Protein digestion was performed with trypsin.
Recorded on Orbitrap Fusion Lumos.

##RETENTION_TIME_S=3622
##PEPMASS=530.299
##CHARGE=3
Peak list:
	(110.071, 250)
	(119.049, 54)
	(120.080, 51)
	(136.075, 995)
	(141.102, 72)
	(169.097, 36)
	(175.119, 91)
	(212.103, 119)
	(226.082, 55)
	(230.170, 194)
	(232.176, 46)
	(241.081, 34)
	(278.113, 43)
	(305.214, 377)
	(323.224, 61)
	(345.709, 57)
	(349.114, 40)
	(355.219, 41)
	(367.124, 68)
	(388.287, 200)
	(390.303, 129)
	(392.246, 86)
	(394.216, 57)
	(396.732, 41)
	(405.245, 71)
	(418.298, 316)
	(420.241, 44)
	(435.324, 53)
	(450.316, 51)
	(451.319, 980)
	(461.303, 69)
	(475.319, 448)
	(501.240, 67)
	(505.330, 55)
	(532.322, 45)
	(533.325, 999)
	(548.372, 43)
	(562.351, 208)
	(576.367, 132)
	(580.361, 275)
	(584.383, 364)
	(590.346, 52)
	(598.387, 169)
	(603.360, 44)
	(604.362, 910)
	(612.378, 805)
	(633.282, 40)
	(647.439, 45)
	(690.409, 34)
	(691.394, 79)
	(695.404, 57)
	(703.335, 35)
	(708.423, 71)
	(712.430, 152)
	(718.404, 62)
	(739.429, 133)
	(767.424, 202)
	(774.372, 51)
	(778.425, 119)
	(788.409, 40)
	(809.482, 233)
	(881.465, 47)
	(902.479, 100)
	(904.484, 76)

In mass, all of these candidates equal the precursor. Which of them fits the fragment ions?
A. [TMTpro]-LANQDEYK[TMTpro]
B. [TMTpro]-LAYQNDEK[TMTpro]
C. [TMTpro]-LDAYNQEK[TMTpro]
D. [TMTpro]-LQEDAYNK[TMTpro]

Best fit: C
b and y ions matched to peaks: 2 for A, 3 for B, 8 for C and 2 for D.

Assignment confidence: almost certain
Marked peaks: 451.319 -> y1+ +K[TMTpro], 580.361 -> y2+ +E, 708.423 -> y3+ +Q, 418.298 -> b1+ +[TMTpro]-L, 533.325 -> b2+ +D, 604.362 -> b3+ +A, 767.424 -> b4+ +Y, 881.465 -> b5+ +N, 562.351 -> y2-H2O+, 690.409 -> y3-H2O+, 691.394 -> y3-NH3+, 345.709 -> y3-H2O++, 390.303 -> a1+, 505.330 -> a2+, 576.367 -> a3+, 739.429 -> a4+, 278.113 -> internal YN, 136.075 -> imm(Y), 305.214 -> tag ion